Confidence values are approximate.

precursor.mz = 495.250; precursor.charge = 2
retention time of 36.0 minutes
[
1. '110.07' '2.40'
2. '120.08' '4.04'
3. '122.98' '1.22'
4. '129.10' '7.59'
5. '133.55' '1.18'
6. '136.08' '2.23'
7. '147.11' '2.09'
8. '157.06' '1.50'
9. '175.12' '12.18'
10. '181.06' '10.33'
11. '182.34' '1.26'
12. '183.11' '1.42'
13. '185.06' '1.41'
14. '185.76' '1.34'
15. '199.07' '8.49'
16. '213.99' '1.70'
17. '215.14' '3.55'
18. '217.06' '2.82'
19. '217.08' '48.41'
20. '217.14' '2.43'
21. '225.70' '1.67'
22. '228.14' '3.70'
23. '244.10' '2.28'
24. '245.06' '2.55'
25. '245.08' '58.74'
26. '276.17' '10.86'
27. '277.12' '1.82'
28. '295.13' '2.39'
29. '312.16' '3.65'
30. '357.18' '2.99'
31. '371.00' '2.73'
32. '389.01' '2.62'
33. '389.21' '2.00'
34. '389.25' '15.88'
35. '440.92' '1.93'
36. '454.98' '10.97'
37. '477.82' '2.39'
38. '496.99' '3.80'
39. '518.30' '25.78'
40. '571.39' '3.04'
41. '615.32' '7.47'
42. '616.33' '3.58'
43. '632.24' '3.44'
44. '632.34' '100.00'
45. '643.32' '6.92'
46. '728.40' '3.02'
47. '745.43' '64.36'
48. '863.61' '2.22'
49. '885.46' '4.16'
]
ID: N[Deamidated]EINELTR
Conf.: firm, 99%
Calculated monoisotopic mass: 988.4825 Da | Explained intensity: 76% | Bonds covered: 6 of 7 | From protein: Keratin, type II cuticular Hb4 (KRT84, Q9NSB2) | Protein positions: 379-386 | Measured neutral mass: 988.485 Da
Matched peaks: 175.12 is y1 +R; 276.17 is y2 +T; 389.25 is y3 +L; 518.30 is y4 +E; 632.34 is y5 +N; 745.43 is y6 +I; 245.08 is b2 +N[Deamidated]E; 615.32 is y5-NH3; 728.40 is y6-NH3; 217.08 is a2; 215.14 is LT internal; 228.14 is IN internal; 244.10 is NE internal; 357.18 is EIN internal

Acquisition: The sample was prepared from Homo sapiens. The proteins were cleaved with trypsin. The spectra were recorded with HCD fragmentation.